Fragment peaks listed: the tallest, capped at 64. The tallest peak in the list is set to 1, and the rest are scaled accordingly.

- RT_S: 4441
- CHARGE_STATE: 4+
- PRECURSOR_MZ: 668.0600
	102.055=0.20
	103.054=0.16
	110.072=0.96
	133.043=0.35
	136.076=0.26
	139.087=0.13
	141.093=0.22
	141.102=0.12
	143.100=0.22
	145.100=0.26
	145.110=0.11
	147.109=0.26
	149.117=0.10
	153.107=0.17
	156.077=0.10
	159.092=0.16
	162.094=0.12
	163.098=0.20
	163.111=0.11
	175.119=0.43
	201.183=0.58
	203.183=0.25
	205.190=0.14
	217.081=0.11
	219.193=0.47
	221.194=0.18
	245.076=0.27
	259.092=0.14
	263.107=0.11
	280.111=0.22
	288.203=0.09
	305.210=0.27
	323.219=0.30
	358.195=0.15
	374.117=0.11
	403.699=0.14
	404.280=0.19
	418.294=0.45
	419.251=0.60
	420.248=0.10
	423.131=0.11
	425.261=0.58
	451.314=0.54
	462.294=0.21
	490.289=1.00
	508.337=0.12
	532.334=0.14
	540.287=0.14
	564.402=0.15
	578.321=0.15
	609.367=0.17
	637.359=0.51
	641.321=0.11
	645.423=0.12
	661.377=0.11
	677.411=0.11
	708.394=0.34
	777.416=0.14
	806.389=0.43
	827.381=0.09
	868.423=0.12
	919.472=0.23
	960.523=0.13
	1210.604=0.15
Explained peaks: {"b2": 490.289, "H immonium": 110.072, "b1": 419.251, "y3": 425.261, "b3": 637.359, "y1": 175.119, "y6": 806.389, "C(cam) immonium": 133.043, "b4": 708.394, "int. DE": 245.076, "whole tag": 305.210, "y7": 919.472, "a2": 462.294, "E immonium": 102.055, "a3": 609.367, "y10": 1210.604, "y4": 540.287, "y6²⁺": 403.699, "int. EE": 259.092, "b5": 868.423, "int. C(cam)FD": 423.131, "int. DE-CO": 217.081, "int. DEE": 374.117, "y11²⁺": 641.321, "y2": 288.203}
Sequence: (itraq8)-NAFAC(cam)FDEEASGFIHEDHLR (very high)
Modifications: an iTRAQ 8-plex tag on the N-terminus and carbamidomethylation on C5; Precursor mass error: -6.5 ppm; Intensity explained: 50%; Bonds covered: 13 of 19; Protein match: Myosin regulatory light polypeptide 9 (MYL9, P24844); Protein positions: 105-124; Organism: Homo sapiens; Precursor neutral mass: 2668.211 Da; Residues the ladder does not order: F6-E9, S11-F13, H15-E16

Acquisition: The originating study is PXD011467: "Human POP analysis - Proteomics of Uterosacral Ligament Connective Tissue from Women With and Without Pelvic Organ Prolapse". The analysed material came from Homo sapiens. Conditions of this sample: material: uterosacral ligament connective tissue. Proteins were subjected to digestion with trypsin. Run on Q Exactive.